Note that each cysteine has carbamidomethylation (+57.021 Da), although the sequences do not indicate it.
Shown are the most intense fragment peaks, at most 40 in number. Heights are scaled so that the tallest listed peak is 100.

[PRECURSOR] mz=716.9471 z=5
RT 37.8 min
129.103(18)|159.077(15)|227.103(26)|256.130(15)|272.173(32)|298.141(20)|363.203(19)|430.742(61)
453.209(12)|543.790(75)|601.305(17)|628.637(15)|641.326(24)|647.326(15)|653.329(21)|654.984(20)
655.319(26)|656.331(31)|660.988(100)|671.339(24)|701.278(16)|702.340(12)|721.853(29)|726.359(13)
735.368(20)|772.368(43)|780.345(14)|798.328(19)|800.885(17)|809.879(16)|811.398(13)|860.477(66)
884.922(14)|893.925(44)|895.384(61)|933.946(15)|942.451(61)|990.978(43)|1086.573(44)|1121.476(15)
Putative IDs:
- ASPASGASSIKPEASQMPPPAGGTSDDPEPSGPHLPR [90%]
Chemical formula: C151H238N44O55S; Error: +2.5 ppm; Share of listed intensity explained: 73%; From protein: Epithelial sodium channel subunit delta (SCNN1D, P51172); Measured neutral mass: 3579.699 Da
Identified fragments:
129.103(18) [unknown]|159.077(15) [b2]|227.103(26) [internal PE]|256.130(15) [b3]|272.173(32) [y2]|298.141(20) [internal PEA]|363.203(19) [internal PPPA]|430.742(61) [y8^2]
453.209(12) [b6-H2O]|543.790(75) [y10^2]|601.305(17) [y11^2]|628.637(15) [y19^3]|641.326(24) [unknown]|647.326(15) [unknown]|653.329(21) [unknown]|654.984(20) [unknown]
655.319(26) [unknown]|656.331(31) [unknown]|660.988(100) [y20^3]|671.339(24) [b15^2]|701.278(16) [unknown]|702.340(12) [y13^2]|721.853(29) [unknown]|726.359(13) [b16-H2O^2]
735.368(20) [b16^2]|772.368(43) [y15-H2O^2]|780.345(14) [unknown]|798.328(19) [unknown]|800.885(17) [b17^2]|809.879(16) [y16^2]|811.398(13) [b10-H2O]|860.477(66) [y8]
884.922(14) [y18-H2O^2]|893.925(44) [y18^2]|895.384(61) [unknown]|933.946(15) [y19-NH3^2]|942.451(61) [y19^2]|990.978(43) [y20^2]|1086.573(44) [y10]|1121.476(15) [unknown]

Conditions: Organism(s): Homo sapiens. Enzyme used for proteolysis: trypsin. Fragmentation used: HCD.